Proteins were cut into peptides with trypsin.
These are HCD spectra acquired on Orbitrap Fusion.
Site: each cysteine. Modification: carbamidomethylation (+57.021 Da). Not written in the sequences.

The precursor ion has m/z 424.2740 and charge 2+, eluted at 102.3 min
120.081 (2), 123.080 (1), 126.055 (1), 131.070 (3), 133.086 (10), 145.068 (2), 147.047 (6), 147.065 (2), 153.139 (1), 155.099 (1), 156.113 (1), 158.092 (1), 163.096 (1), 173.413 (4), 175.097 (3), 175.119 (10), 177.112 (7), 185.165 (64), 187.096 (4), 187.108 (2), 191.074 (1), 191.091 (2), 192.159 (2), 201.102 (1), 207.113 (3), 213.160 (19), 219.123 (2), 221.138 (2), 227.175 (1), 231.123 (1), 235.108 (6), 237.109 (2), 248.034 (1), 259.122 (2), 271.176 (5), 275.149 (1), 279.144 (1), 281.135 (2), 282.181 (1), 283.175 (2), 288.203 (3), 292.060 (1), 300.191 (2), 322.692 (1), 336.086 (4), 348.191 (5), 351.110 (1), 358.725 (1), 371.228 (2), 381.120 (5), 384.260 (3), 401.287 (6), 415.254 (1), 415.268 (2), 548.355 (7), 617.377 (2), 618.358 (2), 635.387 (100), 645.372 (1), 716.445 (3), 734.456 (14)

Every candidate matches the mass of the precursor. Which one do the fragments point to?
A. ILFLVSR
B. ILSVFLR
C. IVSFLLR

Selected: C, IVSFLLR.

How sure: 99%
Peak assignments:
- y5+, 635.387
- a2+, 185.165
- b2+, 213.160
- y6+, 734.456
- y1+, 175.119
- y4+, 548.355
- internal SF, 235.108
- y3+, 401.287
- internal SFL, 348.191
- y2-NH3+, 271.176
- y2+, 288.203
- internal SF-CO, 207.113
- y3-NH3+, 384.260
- y6-H2O+, 716.445
- precursor-H2O++, 415.268
- b3+, 300.191
- y5-H2O+, 617.377
- y5-NH3+, 618.358
- internal VS, 187.108
- Imm-F, 120.081
- y1-NH3+, 158.092
- y6-H2O++, 358.725
- b3-H2O+, 282.181
- internal LL, 227.175